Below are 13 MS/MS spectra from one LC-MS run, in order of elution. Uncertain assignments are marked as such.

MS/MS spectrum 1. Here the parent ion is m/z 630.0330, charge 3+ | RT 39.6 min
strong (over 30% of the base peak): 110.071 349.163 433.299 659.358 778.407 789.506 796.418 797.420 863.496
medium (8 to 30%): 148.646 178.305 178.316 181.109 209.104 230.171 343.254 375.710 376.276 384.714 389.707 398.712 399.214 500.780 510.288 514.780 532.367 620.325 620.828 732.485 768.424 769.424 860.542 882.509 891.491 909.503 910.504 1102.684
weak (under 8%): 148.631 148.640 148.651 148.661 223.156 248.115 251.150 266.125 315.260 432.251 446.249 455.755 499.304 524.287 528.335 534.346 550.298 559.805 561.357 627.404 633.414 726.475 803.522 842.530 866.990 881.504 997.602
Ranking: no reliable match

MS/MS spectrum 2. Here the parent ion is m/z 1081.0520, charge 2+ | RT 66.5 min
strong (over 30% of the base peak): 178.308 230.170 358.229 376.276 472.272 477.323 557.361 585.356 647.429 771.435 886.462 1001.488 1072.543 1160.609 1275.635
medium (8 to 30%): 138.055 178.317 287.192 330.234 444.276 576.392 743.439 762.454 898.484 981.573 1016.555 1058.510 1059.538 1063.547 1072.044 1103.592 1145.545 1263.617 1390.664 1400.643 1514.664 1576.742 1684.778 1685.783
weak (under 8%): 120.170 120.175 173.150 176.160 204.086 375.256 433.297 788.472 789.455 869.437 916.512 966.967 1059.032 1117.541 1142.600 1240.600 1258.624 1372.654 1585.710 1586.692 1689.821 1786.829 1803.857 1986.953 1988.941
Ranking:
1. (tmt)-GANLWDDGSTH(ox)DAVTK(tmt)	75%
2. anything else	25%
Ions assigned:
tag ion	230.170
b1	287.192
a2	330.234
b2	358.229
y1	376.276
a3	444.276
b3	472.272
y2	477.323
a4	557.361
y3	576.392
b4	585.356
y4	647.429
a5	743.439
y5	762.454
b5	771.435
b6-NH3	869.437
b6	886.462
y6-NH3	898.484
b7	1001.488
y7	1016.555
b8	1058.510
parent-H2O²⁺	1072.044
parent-NH3²⁺	1072.543
y8	1103.592
a9	1117.541
y9-H2O	1142.600
b9	1145.545
y9	1160.609
y10	1275.635
y11-H2O	1372.654
y11	1390.664
b12	1514.664
y12	1576.742
b13	1585.710
b14	1684.778
b14 13C	1685.783
y13	1689.821
y14-NH3	1786.829
y14	1803.857

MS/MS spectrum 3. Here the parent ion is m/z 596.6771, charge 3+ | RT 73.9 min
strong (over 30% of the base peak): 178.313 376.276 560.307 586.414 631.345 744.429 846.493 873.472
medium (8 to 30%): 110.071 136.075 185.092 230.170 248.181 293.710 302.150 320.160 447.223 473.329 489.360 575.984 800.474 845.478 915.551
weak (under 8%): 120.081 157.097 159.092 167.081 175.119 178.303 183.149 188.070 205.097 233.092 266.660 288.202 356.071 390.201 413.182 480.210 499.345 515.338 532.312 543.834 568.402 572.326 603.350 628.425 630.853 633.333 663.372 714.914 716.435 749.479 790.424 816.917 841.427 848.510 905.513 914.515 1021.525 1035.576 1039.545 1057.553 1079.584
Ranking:
1. (tmt)-C(cam)GIAIEPS(-h2o)YPIK(tmt)	90%
Ions assigned:
imm(Y)	136.075
PS(-h2o) internal	167.081
S(-h2o)Y-CO internal	205.097
tag ion	230.170
S(-h2o)Y internal	233.092
y3²⁺	293.710
y1	376.276
b1	390.201
b2	447.223
y2	489.360
a3	532.312
b3	560.307
y3-H2O	568.402
y3	586.414
a4	603.350
b4	631.345
a5	716.435
b5	744.429
y4	749.479
a6	845.478
b6	873.472
y6	915.551
b8	1039.545

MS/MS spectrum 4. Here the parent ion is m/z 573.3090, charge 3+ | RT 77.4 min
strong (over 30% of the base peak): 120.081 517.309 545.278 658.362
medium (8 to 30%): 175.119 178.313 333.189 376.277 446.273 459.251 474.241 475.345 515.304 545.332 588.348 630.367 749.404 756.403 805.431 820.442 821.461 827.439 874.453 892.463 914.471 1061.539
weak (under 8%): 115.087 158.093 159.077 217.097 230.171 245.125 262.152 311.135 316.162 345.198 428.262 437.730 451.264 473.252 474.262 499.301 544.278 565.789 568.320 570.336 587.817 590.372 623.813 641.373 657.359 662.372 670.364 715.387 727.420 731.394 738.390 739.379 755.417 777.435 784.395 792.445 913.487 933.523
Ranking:
1. (tmt)-DEALFS(-h2o)ANAAALASR	70%
2. anything else	30%
Ions assigned:
imm(F)	120.081
y1-NH3	158.093
AS internal	159.077
y1	175.119
FS(-h2o) internal	217.097
tag ion	230.171
y2-NH3	245.125
y2	262.152
y3-NH3	316.162
y3	333.189
b1	345.198
y4-H2O	428.262
y4	446.273
b2	474.241
y5-H2O	499.301
y5	517.309
b3	545.278
y6-H2O	570.336
y6	588.348
a4	630.367
y7-H2O	641.373
b4	658.362
y8-H2O	755.417
y8-NH3	756.403
a5	777.435
b5	805.431
y9-NH3	827.439
b6	874.453
y10	913.487

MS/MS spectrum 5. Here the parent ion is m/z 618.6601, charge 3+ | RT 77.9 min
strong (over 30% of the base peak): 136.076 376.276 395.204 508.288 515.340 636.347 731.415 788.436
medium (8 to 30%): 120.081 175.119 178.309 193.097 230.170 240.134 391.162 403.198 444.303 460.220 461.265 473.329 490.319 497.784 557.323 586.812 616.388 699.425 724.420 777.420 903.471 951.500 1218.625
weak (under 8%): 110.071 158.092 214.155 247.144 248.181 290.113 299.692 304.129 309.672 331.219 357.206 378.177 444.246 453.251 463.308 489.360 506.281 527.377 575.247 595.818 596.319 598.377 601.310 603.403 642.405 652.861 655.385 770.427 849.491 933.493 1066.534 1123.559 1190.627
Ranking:
1. (tmt)-TLATDGYD(-h2o)AVQIGYR	85%
2. anything else	15%
Ions assigned:
imm(Y)	136.076
y1-NH3	158.092
y1	175.119
tag ion	230.170
b1	331.219
y3-NH3	378.177
y3	395.204
b2	444.303
y4	508.288
b3	515.340
b4-H2O	598.377
b4	616.388
y5	636.347
b5	731.415
b6-H2O	770.427
b6	788.436
y8	903.471
b7-H2O	933.493
b7	951.500
y9	1066.534
y10	1123.559
a10	1190.627
b10	1218.625

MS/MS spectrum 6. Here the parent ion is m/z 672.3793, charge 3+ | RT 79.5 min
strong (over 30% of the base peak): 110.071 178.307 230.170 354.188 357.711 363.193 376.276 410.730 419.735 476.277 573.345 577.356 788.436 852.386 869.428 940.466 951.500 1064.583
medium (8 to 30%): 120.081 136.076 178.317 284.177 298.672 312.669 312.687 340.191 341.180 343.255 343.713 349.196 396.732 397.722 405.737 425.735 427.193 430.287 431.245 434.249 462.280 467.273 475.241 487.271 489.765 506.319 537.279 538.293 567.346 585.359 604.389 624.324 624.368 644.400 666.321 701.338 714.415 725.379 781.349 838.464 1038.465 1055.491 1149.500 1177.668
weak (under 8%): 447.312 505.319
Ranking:
1. (tmt)-EQHTLIIYD(-h2o)DLSK(tmt)	35%
2. (tmt)-EQHTLIIYDD(-h2o)LSK(tmt)	35%
3. (tmt)-EQHTLIIYDDLS(-h2o)K(tmt)	20%
The site of the modification is ambiguous.
Ions assigned for the leading candidate:
imm(H)	110.071
imm(Y)	136.076
tag ion	230.170
b3²⁺	312.669
b4-H2O²⁺	354.188
b4²⁺	363.193
y1	376.276
b5-H2O²⁺	410.730
b5²⁺	419.735
b6-H2O²⁺	467.273
b6²⁺	476.277
b2	487.271
b4	725.379
y5	788.436
b5	838.464
y6	951.500
y7	1064.583
y8	1177.668

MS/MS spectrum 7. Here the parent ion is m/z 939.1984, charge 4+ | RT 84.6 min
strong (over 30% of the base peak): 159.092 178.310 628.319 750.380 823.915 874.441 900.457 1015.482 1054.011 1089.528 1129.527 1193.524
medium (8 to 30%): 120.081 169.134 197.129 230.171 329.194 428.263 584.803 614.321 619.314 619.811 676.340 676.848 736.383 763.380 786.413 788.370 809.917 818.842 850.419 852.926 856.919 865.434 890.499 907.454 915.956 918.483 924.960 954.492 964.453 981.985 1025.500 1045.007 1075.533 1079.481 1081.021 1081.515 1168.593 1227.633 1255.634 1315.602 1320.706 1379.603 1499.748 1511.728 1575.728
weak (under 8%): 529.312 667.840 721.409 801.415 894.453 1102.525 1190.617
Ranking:
1. (tmt)-YRPASSYNSPFFTTNSGAPVWNN(deam)NSSM(ox)TVGPR via the M+1 peak	85%
2. anything else	15%
Ions assigned:
imm(F)	120.081
imm(W)	159.092
PV-CO internal	169.134
PV internal	197.129
tag ion	230.171
y3	329.194
y4	428.263
y5	529.312
b8²⁺	584.803
b9-H2O²⁺	619.314
b9-NH3²⁺	619.811
b9²⁺	628.319
b10-H2O²⁺	667.840
b10²⁺	676.848
b11²⁺	750.380
y7	763.380
y8-CH4SO	786.413
y14²⁺	788.370
b12²⁺	823.915
y8	850.419
b13-H2O²⁺	865.434
b13²⁺	874.441
y9-CH4SO	900.457
b14-H2O²⁺	915.956
b14²⁺	924.960
y9	964.453
b15²⁺	981.985
y10-CH4SO	1015.482
b16²⁺	1025.500
b17-H2O²⁺	1045.007
b17²⁺	1054.011
y10	1079.481
b18-NH3²⁺	1081.021
b18-NH3²⁺ 13C	1081.515
b18²⁺	1089.528
y11-CH4SO	1129.527
b8	1168.593
y11	1193.524
a9	1227.633
b9	1255.634
y12-CH4SO	1315.602
y12	1379.603
b11	1499.748
y14-CH4SO	1511.728
y14	1575.728

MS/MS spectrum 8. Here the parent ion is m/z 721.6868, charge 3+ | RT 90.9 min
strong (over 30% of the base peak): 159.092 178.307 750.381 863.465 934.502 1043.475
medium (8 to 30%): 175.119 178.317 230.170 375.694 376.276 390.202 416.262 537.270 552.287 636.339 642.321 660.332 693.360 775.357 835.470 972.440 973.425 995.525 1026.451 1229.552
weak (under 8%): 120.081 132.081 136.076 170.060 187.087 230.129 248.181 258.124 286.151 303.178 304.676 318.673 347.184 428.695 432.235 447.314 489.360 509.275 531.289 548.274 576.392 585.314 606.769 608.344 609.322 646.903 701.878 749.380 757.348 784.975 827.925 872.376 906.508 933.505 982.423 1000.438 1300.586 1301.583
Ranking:
1. (tmt)-C(cam)FVGGLAWAT(-h2o)NDEDLQR	85%
2. anything else	15%
Ions assigned:
imm(F)	120.081
imm(W)	159.092
y1	175.119
AW-CO internal	230.129
tag ion	230.170
AW internal	258.124
y2-NH3	286.151
y2	303.178
b1	390.202
y3	416.262
a2	509.275
y4	531.289
b2	537.270
y10-NH3²⁺	606.769
a3	608.344
b3	636.339
y5-H2O	642.321
y5	660.332
b4	693.360
b5	750.381
y6-H2O	757.348
y6	775.357
a6	835.470
b6	863.465
y7-NH3	872.376
a7	906.508
b7	934.502
y8	972.440
y9-NH3	1026.451
y9	1043.475
y10	1229.552
y11	1300.586

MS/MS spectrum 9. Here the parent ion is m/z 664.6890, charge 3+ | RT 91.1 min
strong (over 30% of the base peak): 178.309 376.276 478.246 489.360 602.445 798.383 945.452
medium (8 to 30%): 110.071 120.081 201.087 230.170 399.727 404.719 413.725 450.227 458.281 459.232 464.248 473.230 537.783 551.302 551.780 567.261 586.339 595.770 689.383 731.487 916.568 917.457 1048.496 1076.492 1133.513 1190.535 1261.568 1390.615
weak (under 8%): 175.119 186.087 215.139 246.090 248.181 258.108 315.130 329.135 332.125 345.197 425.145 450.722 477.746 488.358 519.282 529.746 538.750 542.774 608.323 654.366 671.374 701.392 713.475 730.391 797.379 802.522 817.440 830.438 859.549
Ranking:
1. (tmt)-DLQD(-h2o)DFMGGAEIIK(tmt)	45%
2. (tmt)-DLQDD(-h2o)FMGGAEIIK(tmt)	45%
The site of the modification is ambiguous.
Ions assigned for the leading candidate:
imm(F)	120.081
GGA internal	186.087
AE internal	201.087
tag ion	230.170
MGG internal	246.090
GAE internal	258.108
GGAE internal	315.130
b1	345.197
y1	376.276
b2	458.281
y2	489.360
b3	586.339
y3	602.445
y4-H2O	713.475
y4	731.487
b5	798.383
y5	802.522
y6	859.549
y7	916.568
a6	917.457
b6	945.452
a7	1048.496
b7	1076.492
b8	1133.513
b9	1190.535
b10	1261.568
b11	1390.615

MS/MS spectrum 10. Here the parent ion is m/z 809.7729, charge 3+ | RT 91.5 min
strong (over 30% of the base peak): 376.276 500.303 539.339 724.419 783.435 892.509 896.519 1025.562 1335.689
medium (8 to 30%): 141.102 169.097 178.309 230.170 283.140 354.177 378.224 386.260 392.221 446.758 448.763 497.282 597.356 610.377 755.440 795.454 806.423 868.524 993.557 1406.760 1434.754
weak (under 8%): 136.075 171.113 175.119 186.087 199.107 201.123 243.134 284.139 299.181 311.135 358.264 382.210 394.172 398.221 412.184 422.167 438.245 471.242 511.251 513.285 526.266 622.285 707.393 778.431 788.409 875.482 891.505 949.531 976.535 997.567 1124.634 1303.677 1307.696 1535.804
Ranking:
1. (tmt)-GVNPWIEVD(-h2o)GGVTPANAYK(tmt)	85%
2. anything else	15%
Ions assigned:
imm(Y)	136.075
PA-CO internal	141.102
PA internal	169.097
TP-CO internal	171.113
AN internal	186.087
TP internal	199.107
VT internal	201.123
tag ion	230.170
IE internal	243.134
PAN internal	283.140
PW internal	284.139
VD(-h2o)GG internal	311.135
PANA internal	354.177
a2	358.264
y1	376.276
b2	386.260
y6-NH3²⁺	438.245
y6²⁺	446.758
y7²⁺	497.282
b3	500.303
PWIE internal	526.266
y2	539.339
b4	597.356
y3	610.377
y4-NH3	707.393
y4	724.419
a5	755.440
y5-NH3	778.431
b5	783.435
y5	795.454
a6	868.524
y6-NH3	875.482
y6	892.509
b6	896.519
y7-NH3	976.535
y7	993.557
a7	997.567
b7	1025.562
b8	1124.634
y11	1303.677
a11	1307.696
b11	1335.689
a12	1406.760
b12	1434.754
b13	1535.804

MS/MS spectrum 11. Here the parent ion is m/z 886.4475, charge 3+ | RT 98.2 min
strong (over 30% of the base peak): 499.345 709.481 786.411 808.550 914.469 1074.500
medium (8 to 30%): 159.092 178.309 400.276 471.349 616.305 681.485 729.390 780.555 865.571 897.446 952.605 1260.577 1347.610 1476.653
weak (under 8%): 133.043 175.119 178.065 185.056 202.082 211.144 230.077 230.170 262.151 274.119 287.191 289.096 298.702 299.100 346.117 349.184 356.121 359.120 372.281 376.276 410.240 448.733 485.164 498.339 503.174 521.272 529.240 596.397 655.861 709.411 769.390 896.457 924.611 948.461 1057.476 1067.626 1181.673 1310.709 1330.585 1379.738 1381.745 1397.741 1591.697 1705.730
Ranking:
1. (tmt)-GLVPLVGSNN(-nh3)ESWC(cam)QGLDGLSSR	40%
2. (tmt)-GLVPLVGSN(-nh3)NESWC(cam)QGLDGLSSR	25%
3. anything else	35%
The site of the modification is ambiguous.
Ions assigned for the leading candidate:
imm(C(cam))	133.043
imm(W)	159.092
y1	175.119
SN internal	202.082
PL internal	211.144
tag ion	230.170
y2	262.151
SW internal	274.119
b1	287.191
C(cam)Q internal	289.096
SNN(-nh3) internal	299.100
C(cam)QG internal	346.117
y3	349.184
GSNN(-nh3) internal	356.121
a2	372.281
b2	400.276
a3	471.349
b3	499.345
b4	596.397
y6-H2O	616.305
a5	681.485
b5	709.481
y7-H2O	729.390
a6	780.555
y8-H2O	786.411
b6	808.550
b7	865.571
y9-H2O	914.469
a8	924.611
b8	952.605
y10-H2O	1074.500
y11-H2O	1260.577
y12-H2O	1347.610
b12	1379.738
y13-H2O	1476.653
y15	1705.730

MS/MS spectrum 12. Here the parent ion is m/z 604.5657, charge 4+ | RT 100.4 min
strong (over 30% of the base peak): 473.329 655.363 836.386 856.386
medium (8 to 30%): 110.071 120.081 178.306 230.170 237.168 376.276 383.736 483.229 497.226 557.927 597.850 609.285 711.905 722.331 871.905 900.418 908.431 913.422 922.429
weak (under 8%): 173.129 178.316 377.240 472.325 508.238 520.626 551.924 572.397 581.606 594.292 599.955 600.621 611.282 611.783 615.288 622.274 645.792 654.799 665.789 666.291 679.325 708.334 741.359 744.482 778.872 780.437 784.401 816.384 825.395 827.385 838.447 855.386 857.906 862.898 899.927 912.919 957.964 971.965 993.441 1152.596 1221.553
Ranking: no peptide assigned

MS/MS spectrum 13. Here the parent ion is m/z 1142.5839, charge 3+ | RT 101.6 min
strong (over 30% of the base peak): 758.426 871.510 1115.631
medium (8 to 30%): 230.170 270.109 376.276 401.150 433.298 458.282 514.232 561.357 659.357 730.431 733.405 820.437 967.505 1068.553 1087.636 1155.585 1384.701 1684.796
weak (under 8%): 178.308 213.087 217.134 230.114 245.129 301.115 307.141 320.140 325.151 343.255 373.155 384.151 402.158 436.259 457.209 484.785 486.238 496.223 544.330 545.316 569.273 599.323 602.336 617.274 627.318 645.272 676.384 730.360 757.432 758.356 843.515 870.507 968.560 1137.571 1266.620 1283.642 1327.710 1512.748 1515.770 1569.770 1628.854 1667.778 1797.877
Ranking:
1. (tmt)-LDSGGVLPFPDGMLIN(deam)GQTQSTFSGDQGK(tmt)	90%
Ions assigned:
PD internal	213.087
PF-CO internal	217.134
QT internal	230.114
tag ion	230.170
PF internal	245.129
PDG internal	270.109
N(deam)GQ internal	301.115
b1	343.255
y1	376.276
PDGM internal	401.150
y2	433.298
PFPD internal	457.209
b2	458.282
PFPDG internal	514.232
y3-NH3	544.330
b3	545.316
y3	561.357
b4	602.336
PDGMLI internal	627.318
PFPDGM internal	645.272
b5	659.357
y4	676.384
a6	730.431
y5	733.405
b6	758.426
y6	820.437
a7	843.515
b7	871.510
y7	967.505
b8	968.560
y8	1068.553
a9	1087.636
b9	1115.631
y9-H2O	1137.571
y9	1155.585
y10-NH3	1266.620
y10	1283.642
b11	1327.710
y11	1384.701
y12	1512.748
b13	1515.770
y13	1569.770
b14	1628.854
y14-NH3	1667.778
y14	1684.796
y15	1797.877

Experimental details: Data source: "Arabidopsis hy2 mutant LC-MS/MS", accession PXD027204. Sample species: Arabidopsis thaliana. Enzyme used for proteolysis: trypsin. The instrument in this experiment was Orbitrap Fusion Lumos; ions were fragmented by HCD.